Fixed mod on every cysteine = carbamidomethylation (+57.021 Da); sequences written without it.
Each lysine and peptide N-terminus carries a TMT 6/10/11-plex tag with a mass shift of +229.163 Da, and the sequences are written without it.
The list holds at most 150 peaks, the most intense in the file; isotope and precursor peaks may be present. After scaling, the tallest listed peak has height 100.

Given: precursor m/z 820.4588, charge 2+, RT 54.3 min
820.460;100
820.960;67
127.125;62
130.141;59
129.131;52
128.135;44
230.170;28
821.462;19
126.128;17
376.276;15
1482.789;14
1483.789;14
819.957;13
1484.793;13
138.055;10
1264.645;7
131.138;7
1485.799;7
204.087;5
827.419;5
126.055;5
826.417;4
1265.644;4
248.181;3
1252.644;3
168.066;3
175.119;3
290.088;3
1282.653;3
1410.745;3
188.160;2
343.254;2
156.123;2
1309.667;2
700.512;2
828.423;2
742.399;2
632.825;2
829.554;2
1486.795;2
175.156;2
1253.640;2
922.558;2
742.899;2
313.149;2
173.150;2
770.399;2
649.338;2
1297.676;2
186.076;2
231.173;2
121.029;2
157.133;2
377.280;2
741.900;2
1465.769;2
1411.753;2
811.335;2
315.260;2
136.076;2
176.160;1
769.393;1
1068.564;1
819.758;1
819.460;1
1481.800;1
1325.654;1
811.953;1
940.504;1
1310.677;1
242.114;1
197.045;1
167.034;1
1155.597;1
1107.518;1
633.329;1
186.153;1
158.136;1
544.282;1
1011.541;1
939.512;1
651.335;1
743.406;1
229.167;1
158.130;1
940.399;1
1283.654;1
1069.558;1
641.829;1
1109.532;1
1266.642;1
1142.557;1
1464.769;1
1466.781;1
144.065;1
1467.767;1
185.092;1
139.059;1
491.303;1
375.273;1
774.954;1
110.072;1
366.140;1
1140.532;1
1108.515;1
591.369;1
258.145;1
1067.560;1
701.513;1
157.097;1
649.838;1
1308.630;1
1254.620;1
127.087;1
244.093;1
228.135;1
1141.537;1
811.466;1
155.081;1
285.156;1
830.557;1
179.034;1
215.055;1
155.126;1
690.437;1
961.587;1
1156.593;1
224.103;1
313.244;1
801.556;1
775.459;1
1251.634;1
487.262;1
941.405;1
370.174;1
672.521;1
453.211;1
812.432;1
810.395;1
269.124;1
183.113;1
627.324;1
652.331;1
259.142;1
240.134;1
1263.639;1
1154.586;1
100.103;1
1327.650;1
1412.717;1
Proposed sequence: LKECCDK - 0.95
PTMs: only the fixed ones; Formula: C61[13C]12H125N14[15N]3O20S2; Calculated mass: 1638.9042 Da; Precursor error: -0.7 ppm; Share of listed intensity explained: 70%; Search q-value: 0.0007; From protein: Albumin (ALB, P02769); Protein's organism: Bos taurus; Precursor neutral mass: 1638.903 Da; Order not shown by the fragments: none
Fragment ions:
126.128 → reporter ion
127.125 → reporter ion
128.135 → reporter ion
129.131 → reporter ion
130.141 → reporter ion
131.138 → reporter ion
230.170 → whole tag
231.173 → whole tag 13C
315.260 → a1
343.254 → b1
376.276 → y1
377.280 → y1 13C
491.303 → y2
632.825 → b6++
633.329 → b6++ 13C
649.338 → y6++
649.838 → y6++ 13C
651.335 → y3
672.521 → a2
700.512 → b2
701.513 → b2 13C
801.556 → a3
811.953 → parent-NH3++
820.460 → parent++
820.960 → parent++ 13C
821.462 → parent++ 13C2
829.554 → b3
830.557 → b3 13C
940.399 → y5
941.405 → y5 13C
1264.645 → b6
1265.644 → b6 13C
1266.642 → b6 13C2
1297.676 → y6

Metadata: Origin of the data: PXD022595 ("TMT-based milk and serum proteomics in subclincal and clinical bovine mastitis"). The sample is from Bos taurus. Recorded for this sample: material: serum. Proteins were cut into peptides with trypsin. Instrument for these spectra: Q Exactive.